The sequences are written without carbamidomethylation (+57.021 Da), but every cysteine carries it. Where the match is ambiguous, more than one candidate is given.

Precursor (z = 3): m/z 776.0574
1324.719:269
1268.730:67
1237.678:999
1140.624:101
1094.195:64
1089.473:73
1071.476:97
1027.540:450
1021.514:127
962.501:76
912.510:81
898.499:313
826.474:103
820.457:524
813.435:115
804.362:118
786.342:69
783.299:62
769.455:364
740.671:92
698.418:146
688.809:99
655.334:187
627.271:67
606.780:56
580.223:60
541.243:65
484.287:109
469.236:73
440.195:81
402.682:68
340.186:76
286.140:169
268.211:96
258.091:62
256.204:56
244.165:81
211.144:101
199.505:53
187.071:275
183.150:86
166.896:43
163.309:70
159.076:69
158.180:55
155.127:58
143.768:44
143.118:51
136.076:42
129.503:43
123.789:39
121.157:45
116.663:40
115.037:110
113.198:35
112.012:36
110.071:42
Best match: GEVPCTVTSASPLEEATLSELK[+8.0142], 0.99
Formula: C92[13C]6H164N22[15N]2O38S
Theoretical neutral mass: 2325.1501 Da
Mass error: +0.1 ppm
Backbone bonds with an ion: 12 of 21
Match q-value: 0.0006
Protein match: ATP synthase peripheral stalk subunit OSCP, mitochondrial (ATP5PO, P48047)
Measured neutral mass: 2325.150 Da
Order not shown by the fragments: G1-E2, P4-A10, T17-L18, S19-E20
Annotated peaks:
m/z 155.13: y1
m/z 159.08: a2
m/z 183.15: int PL-28
m/z 187.07: b2
m/z 211.14: int PL
m/z 258.09: int PC
m/z 268.21: y2
m/z 286.14: b3
m/z 340.19: int PLE
m/z 484.29: y4
m/z 698.42: y6
m/z 769.46: y7
m/z 898.50: y8
m/z 1027.54: y9
m/z 1071.48: b11-18
m/z 1140.62: y10
m/z 1237.68: y11
m/z 1324.72: y12

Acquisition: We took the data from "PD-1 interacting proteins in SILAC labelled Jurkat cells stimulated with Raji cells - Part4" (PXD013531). The sample comes from Homo sapiens. The study identifies proteins that interact with PD-1 in Jurkat T cells expressing Twin-Strep-tagged PD-1 after contact with SILAC heavy-labelled Raji B cells, expressing or lacking PD-L1, that present the superantigen SEE. Cells were analysed before stimulation and after 2 min of stimulation, in three independent replicates. Peptides were generated by digestion with trypsin. The data come from Orbitrap Fusion Lumos. The peak lists were processed by MaxQuant, which moves fragments of known charge to their 1+ m/z.